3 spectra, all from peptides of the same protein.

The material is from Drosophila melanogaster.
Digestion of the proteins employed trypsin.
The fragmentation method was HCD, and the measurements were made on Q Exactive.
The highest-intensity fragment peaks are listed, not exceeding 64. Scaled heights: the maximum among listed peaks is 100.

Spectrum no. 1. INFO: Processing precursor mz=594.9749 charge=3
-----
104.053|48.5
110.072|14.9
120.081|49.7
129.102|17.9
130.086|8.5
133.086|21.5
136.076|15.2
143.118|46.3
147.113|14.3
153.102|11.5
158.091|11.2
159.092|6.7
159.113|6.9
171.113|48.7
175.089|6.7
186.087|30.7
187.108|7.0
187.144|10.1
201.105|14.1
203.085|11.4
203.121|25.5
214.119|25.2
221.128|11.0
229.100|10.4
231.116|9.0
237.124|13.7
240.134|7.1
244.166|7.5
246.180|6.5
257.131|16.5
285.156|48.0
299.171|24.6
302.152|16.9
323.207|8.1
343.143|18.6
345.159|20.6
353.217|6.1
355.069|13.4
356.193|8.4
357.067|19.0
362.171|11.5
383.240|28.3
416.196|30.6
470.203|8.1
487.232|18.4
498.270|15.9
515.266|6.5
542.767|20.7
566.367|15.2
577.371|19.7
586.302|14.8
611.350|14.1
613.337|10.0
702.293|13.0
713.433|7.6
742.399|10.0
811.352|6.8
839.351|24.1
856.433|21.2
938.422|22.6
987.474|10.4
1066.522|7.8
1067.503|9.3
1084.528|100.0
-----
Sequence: VAMVNAIPMNMLDHVK
Posterior probability: 99%
Peak identities:
-----
104.053|48.5 "immonium M"
110.072|14.9 "immonium H"
120.081|49.7 "?"
129.102|17.9 "y1-H2O"
130.086|8.5 "y1-NH3"
133.086|21.5 "?"
136.076|15.2 "?"
143.118|46.3 "a2"
147.113|14.3 "y1"
153.102|11.5 "b2-H2O"
158.091|11.2 "int(NA-CO)"
159.092|6.7 "?"
159.113|6.9 "?"
171.113|48.7 "b2"
175.089|6.7 "int(AM-CO)"
186.087|30.7 "int(NA)"
187.108|7.0 "?"
187.144|10.1 "?"
201.105|14.1 "int(PM-CO)"
203.085|11.4 "int(AM)"
203.121|25.5 "int(MV-CO)"
214.119|25.2 "int(VN)"
221.128|11.0 "?"
229.100|10.4 "int(PM)"
231.116|9.0 "int(MV)"
237.124|13.7 "?"
240.134|7.1 "?"
244.166|7.5 "?"
246.180|6.5 "y2"
257.131|16.5 "?"
285.156|48.0 "int(VNA)"
299.171|24.6 "int(NAI)"
302.152|16.9 "b3"
323.207|8.1 "?"
343.143|18.6 "int(PMN)"
345.159|20.6 "int(MVN)"
353.217|6.1 "?"
355.069|13.4 "?"
356.193|8.4 "?"
357.067|19.0 "?"
362.171|11.5 "?"
383.240|28.3 "y3"
416.196|30.6 "int(AMVN)"
470.203|8.1 "?"
487.232|18.4 "?"
498.270|15.9 "y4"
515.266|6.5 "b5"
542.767|20.7 "y9 2+"
566.367|15.2 "?"
577.371|19.7 "?"
586.302|14.8 "b6"
611.350|14.1 "y5"
613.337|10.0 "?"
702.293|13.0 "int(PMNMLD)"
713.433|7.6 "?"
742.399|10.0 "?"
811.352|6.8 "?"
839.351|24.1 "?"
856.433|21.2 "y7"
938.422|22.6 "?"
987.474|10.4 "y8"
1066.522|7.8 "y9-H2O"
1067.503|9.3 "y9-NH3"
1084.528|100.0 "y9"
-----

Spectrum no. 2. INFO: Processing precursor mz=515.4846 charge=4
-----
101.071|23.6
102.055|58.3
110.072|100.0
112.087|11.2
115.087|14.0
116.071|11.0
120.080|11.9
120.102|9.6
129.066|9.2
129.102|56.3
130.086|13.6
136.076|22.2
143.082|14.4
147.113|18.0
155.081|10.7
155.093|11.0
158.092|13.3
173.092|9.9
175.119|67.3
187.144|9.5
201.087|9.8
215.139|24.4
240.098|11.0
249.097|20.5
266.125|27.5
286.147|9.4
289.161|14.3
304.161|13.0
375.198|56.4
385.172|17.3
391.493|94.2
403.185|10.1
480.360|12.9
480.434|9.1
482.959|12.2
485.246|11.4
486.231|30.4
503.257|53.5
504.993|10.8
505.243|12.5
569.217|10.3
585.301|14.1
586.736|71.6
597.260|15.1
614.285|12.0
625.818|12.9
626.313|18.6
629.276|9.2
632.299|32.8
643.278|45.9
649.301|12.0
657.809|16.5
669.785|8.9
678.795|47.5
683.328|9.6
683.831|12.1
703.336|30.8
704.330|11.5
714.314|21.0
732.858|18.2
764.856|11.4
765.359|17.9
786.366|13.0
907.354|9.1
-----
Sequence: HQHMHDRDDLAAEQAER
Posterior probability: 99%
Peak identities:
-----
101.071|23.6 "immonium Q"
102.055|58.3 "immonium E"
110.072|100.0 "immonium H"
112.087|11.2 "immonium R-NH3"
115.087|14.0 "int(AA-CO)"
116.071|11.0 "?"
120.080|11.9 "?"
120.102|9.6 "?"
129.066|9.2 "?"
129.102|56.3 "?"
130.086|13.6 "?"
136.076|22.2 "?"
143.082|14.4 "int(AA)"
147.113|18.0 "?"
155.081|10.7 "?"
155.093|11.0 "?"
158.092|13.3 "y1-NH3"
173.092|9.9 "int(AE-CO)"
175.119|67.3 "y1"
187.144|9.5 "?"
201.087|9.8 "int(AE)"
215.139|24.4 "?"
240.098|11.0 "?"
249.097|20.5 "b2-NH3"
266.125|27.5 "b2"
286.147|9.4 "?"
289.161|14.3 "?"
304.161|13.0 "y2"
375.198|56.4 "y3"
385.172|17.3 "b3-H2O"
391.493|94.2 "b9 3+"
403.185|10.1 "b3"
480.360|12.9 "?"
480.434|9.1 "?"
482.959|12.2 "?"
485.246|11.4 "y4-H2O"
486.231|30.4 "y4-NH3"
503.257|53.5 "y4"
504.993|10.8 "?"
505.243|12.5 "?"
569.217|10.3 "?"
585.301|14.1 "?"
586.736|71.6 "b9 2+"
597.260|15.1 "?"
614.285|12.0 "y5-H2O"
625.818|12.9 "?"
626.313|18.6 "?"
629.276|9.2 "?"
632.299|32.8 "y5"
643.278|45.9 "b10 2+"
649.301|12.0 "?"
657.809|16.5 "?"
669.785|8.9 "b11-H2O 2+"
678.795|47.5 "b11 2+"
683.328|9.6 "?"
683.831|12.1 "?"
703.336|30.8 "y6"
704.330|11.5 "?"
714.314|21.0 "b12 2+"
732.858|18.2 "?"
764.856|11.4 "?"
765.359|17.9 "?"
786.366|13.0 "?"
907.354|9.1 "?"
-----

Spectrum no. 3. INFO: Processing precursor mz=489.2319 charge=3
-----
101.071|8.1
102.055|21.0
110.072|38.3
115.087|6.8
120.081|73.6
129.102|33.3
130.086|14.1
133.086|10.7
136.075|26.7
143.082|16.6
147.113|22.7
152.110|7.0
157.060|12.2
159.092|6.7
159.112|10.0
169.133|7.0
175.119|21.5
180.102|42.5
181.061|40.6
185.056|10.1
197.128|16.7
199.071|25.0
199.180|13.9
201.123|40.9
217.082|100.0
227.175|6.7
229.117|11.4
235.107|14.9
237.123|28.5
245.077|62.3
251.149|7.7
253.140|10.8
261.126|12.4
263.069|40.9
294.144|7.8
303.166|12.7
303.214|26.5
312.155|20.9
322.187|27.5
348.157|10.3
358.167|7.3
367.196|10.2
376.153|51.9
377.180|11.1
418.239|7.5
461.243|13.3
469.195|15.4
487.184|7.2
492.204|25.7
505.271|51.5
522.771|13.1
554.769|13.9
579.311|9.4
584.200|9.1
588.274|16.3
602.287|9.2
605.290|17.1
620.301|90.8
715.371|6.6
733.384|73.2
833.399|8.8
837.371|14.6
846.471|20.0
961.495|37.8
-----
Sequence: DEIM(+15.99)DIIDSDRK
Posterior probability: 99%
Peak identities:
-----
101.071|8.1 "?"
102.055|21.0 "immonium E"
110.072|38.3 "?"
115.087|6.8 "?"
120.081|73.6 "?"
129.102|33.3 "y1-H2O"
130.086|14.1 "y1-NH3"
133.086|10.7 "?"
136.075|26.7 "?"
143.082|16.6 "?"
147.113|22.7 "y1"
152.110|7.0 "y2 2+"
157.060|12.2 "?"
159.092|6.7 "?"
159.112|10.0 "?"
169.133|7.0 "?"
175.119|21.5 "?"
180.102|42.5 "?"
181.061|40.6 "?"
185.056|10.1 "?"
197.128|16.7 "?"
199.071|25.0 "?"
199.180|13.9 "?"
201.123|40.9 "?"
217.082|100.0 "a2"
227.175|6.7 "?"
229.117|11.4 "?"
235.107|14.9 "?"
237.123|28.5 "?"
245.077|62.3 "b2"
251.149|7.7 "?"
253.140|10.8 "y4 2+"
261.126|12.4 "?"
263.069|40.9 "?"
294.144|7.8 "?"
303.166|12.7 "?"
303.214|26.5 "y2"
312.155|20.9 "?"
322.187|27.5 "?"
348.157|10.3 "?"
358.167|7.3 "?"
367.196|10.2 "y6 2+"
376.153|51.9 "int(IM(+15.99)D)"
377.180|11.1 "?"
418.239|7.5 "y3"
461.243|13.3 "?"
469.195|15.4 "?"
487.184|7.2 "b4-H2O"
492.204|25.7 "?"
505.271|51.5 "y4"
522.771|13.1 "y9-CH4SO 2+"
554.769|13.9 "y9 2+"
579.311|9.4 "?"
584.200|9.1 "?"
588.274|16.3 "?"
602.287|9.2 "y5-H2O"
605.290|17.1 "?"
620.301|90.8 "y5"
715.371|6.6 "y6-H2O"
733.384|73.2 "y6"
833.399|8.8 "?"
837.371|14.6 "?"
846.471|20.0 "y7"
961.495|37.8 "y8"
-----

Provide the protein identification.
FACT complex subunit spt16 (dre4, Q8IRG6).

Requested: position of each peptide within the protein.
DEIMDIIDSDRK (201-212), HQHMHDRDDLAAEQAER (760-776), VAMVNAIPMNMLDHVK (874-889).

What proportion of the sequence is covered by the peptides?
The peptides cover 45 of the 1083 residues, i.e. 4%.